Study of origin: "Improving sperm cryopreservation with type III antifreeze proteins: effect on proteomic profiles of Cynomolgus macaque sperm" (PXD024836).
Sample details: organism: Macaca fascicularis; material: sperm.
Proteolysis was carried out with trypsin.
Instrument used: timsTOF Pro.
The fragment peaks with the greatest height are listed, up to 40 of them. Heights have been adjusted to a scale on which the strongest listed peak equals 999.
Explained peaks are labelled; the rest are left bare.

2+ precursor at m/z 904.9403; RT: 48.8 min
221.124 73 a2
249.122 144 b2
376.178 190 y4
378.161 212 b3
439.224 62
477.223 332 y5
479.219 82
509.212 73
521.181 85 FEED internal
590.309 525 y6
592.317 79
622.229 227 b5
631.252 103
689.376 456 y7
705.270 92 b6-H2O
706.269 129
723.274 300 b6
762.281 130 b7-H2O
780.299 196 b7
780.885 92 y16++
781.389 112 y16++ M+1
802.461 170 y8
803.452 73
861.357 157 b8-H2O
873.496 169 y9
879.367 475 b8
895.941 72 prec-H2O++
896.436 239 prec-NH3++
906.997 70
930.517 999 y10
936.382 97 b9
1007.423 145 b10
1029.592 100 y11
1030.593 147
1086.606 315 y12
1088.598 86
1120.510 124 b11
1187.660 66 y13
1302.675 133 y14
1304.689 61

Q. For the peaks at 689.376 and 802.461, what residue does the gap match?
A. Observed 113.085, residue mass 113.084, matched to leucine or isoleucine (L/I).

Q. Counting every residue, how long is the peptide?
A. It has 18 residues.

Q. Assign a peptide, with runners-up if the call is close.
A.
#1 TFEEDTGVGAIVLTGGDK [confident]

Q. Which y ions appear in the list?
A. y4, y5, y6, y7, y8, y9, y10, y11, y12, y13, y14 and y16.

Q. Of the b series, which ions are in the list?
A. b2, b3, b5, b6, b7, b8, b9, b10 and b11.